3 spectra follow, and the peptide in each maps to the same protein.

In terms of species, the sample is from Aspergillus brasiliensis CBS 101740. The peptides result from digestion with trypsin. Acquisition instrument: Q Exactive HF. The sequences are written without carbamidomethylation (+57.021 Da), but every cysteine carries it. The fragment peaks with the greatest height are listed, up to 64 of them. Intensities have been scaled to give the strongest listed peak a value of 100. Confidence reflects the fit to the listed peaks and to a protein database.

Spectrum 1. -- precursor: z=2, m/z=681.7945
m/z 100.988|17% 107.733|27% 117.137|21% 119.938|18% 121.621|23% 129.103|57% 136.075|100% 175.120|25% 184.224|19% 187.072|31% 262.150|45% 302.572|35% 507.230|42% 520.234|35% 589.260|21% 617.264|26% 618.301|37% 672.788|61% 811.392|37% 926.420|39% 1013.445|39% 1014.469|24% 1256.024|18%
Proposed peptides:
  EGYSDKYEESR 99%
Assigned peaks: 136.075 = imm(Y), 672.788 = prec-H2O^2, 262.150 = y2, 507.230 = y8^2, 926.420 = y7, 1013.445 = y8, 811.392 = y6, 520.234 = y4, 187.072 = b2, 617.264 = y10^2, 175.120 = y1

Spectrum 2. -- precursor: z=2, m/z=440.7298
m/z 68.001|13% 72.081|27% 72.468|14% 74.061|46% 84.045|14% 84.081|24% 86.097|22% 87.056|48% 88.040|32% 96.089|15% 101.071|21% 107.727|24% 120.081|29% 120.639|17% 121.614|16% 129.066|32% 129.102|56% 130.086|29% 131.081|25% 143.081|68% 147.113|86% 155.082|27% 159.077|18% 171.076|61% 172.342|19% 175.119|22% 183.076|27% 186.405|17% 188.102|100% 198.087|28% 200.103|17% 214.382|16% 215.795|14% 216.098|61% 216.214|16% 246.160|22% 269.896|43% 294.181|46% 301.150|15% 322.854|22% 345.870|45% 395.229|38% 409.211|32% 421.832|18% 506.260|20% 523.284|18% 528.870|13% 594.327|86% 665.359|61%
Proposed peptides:
  NTAAQTFK 99%
Assigned peaks: 188.102 = a2, 594.327 = y5, 147.113 = y1, 143.081 = int AA, 216.098 = b2, 665.359 = y6, 129.102 = y1-H2O, 87.056 = a1, 74.061 = imm(T), 294.181 = y2, 395.229 = y3, 130.086 = y1-NH3, 120.081 = imm(F), 198.087 = b2-H2O, 84.081 = imm(K-NH3), 101.071 = imm(Q), 506.260 = y4-NH3, 523.284 = y4, 200.103 = int AQ, 301.150 = int AQT, 84.045 = imm(Q-NH3)

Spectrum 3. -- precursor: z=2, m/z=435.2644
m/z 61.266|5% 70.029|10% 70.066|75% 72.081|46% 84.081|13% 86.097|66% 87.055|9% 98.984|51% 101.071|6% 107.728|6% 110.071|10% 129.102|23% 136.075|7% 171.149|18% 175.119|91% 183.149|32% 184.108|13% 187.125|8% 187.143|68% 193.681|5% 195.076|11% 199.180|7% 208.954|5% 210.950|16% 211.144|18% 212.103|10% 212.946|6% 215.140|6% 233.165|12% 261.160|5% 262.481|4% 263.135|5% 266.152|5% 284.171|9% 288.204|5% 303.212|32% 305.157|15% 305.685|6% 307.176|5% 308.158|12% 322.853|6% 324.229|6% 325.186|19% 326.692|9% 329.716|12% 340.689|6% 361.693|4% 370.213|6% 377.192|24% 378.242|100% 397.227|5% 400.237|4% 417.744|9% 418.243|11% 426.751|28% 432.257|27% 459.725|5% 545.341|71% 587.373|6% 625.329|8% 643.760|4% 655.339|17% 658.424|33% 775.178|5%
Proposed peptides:
  NPLIEKR 99%
Assigned peaks: 378.242 = y6^2, 175.119 = y1, 70.066 = imm(P), 545.341 = y4, 86.097 = imm(L/I), 658.424 = y5, 183.149 = int PL-CO, 303.212 = y2, 426.751 = prec-NH3^2, 432.257 = y3, 325.186 = b3, 211.144 = int PL, 84.081 = imm(K-NH3), 184.108 = a2, 329.716 = y5^2, 308.158 = b3-NH3, 195.076 = b2-NH3, 212.103 = b2, 87.055 = a1, 324.229 = int PLI, 307.176 = b3-H2O

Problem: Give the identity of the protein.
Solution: 60S ribosomal protein L7A (ASPBRDRAFT_73682, A0A1L9UNP3).

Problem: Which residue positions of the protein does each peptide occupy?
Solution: NPLIEKR (207-213), NTAAQTFK (268-275), EGYSDKYEESR (403-413).

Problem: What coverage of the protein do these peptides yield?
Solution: 6% of the sequence (26 out of 442 residues).